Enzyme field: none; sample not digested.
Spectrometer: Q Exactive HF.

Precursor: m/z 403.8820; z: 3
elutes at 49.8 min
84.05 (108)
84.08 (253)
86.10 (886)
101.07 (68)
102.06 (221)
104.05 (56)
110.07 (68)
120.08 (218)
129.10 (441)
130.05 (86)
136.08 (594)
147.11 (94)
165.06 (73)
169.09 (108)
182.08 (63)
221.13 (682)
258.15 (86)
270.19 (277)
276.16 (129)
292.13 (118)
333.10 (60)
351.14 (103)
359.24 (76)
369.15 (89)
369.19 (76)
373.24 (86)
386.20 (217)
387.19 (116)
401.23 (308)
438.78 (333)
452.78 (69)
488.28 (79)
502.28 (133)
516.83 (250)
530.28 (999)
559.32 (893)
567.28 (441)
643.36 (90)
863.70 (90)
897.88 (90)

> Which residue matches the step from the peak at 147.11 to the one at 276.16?
The residue mass of glutamate (E) is 129.04, which matches the gap of 129.05.

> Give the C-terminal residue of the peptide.
K, lysine.

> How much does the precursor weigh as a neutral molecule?
With 1.00728 as the proton mass, (m/z − 1.00728) × 3 = 1208.624 Da.

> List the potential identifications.
- RLMEIYQEK (prob. 99%)

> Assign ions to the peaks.
imm E-H2O = 84.05, imm K-NH3 = 84.08, imm L/I = 86.10, imm Q = 101.07, imm E = 102.06, imm M = 104.05, y1-H2O = 129.10, imm Y = 136.08, y1 = 147.11, y2-H2O = 258.15, b2 = 270.19, y2 = 276.16, internal-YQ = 292.13, a3 = 373.24, y3-H2O = 386.20, y3-NH3 = 387.19, b3 = 401.23, a4 = 502.28, b4 = 530.28, y4 = 567.28, b5 = 643.36